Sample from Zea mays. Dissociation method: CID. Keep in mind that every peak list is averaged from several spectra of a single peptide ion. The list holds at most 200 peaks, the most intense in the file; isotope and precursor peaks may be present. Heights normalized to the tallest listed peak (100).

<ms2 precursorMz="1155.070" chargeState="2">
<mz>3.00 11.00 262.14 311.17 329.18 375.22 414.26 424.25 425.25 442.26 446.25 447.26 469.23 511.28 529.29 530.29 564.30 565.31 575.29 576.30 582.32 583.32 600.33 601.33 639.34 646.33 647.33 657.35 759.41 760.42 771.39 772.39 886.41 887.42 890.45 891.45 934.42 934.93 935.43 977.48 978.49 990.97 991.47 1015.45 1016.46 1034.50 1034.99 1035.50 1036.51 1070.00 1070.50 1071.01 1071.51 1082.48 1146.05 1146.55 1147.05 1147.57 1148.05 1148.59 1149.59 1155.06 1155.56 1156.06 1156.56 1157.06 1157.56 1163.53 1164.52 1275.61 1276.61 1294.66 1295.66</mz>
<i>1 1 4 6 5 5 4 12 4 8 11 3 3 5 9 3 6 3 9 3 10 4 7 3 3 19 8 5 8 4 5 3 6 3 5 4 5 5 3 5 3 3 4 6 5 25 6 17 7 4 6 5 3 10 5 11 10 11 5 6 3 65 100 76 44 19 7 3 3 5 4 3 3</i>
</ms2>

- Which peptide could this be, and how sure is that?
    AVASISAGNDEFIGSMIAEAIDK - confident

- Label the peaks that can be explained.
  1155.56: precursor++ iso1 | 1156.06: precursor++ iso2 | 1155.06: precursor++ | 1156.56: precursor++ iso3 | 1034.50: y(10) | 646.33: y(6) | 1035.50: y(10) iso1 | 424.25: b(5)-H2O | 1147.57: precursor-NH3++ iso2 | 1146.55: precursor-NH3++ | 446.25: y(4) | 1147.05: precursor-NH3++ iso1 | 582.32: b(7)-H2O | 575.29: y(5) | 529.29: b(6) | 759.41: y(7) | 442.26: b(5) | 647.33: y(6) iso1 | 600.33: b(7) | 1036.51: y(10) iso2 | 311.17: b(4)-H2O | 1070.50: y(21)++ iso1 | 886.41: b(10) | 1015.45: b(11) | 329.18: b(4) | 511.28: b(6)-H2O | 375.22: y(3) | 1146.05: precursor-H2O++ | 934.93: y(18)++ iso1 | 1275.61: b(13) | 771.39: b(9) | 890.45: y(8) | 977.48: y(9) | 657.35: b(8) | 934.42: y(18)++ | 1071.01: y(21)++ iso2 | 1016.46: b(11) iso1 | 1276.61: b(13) iso1 | 760.42: y(7) iso1 | 1070.00: y(21)++ | 262.14: y(2) | 425.25: b(5)-H2O iso1 | 891.45: y(8) iso1 | 583.32: b(7)-H2O iso1 | 991.47: y(19)++ iso1 | 414.26: a(5) | 447.26: y(4) iso1 | 601.33: b(7) iso1 | 990.97: y(19)++ | 576.30: y(5) iso1 | 978.49: y(9) iso1 | 639.34: b(8)-H2O | 887.42: b(10) iso1 | 530.29: b(6) iso1 | 935.43: y(18)++ iso2 | 1071.51: y(21)++ iso3 | 1294.66: y(12) | 772.39: b(9) iso1 | 1295.66: y(12) iso1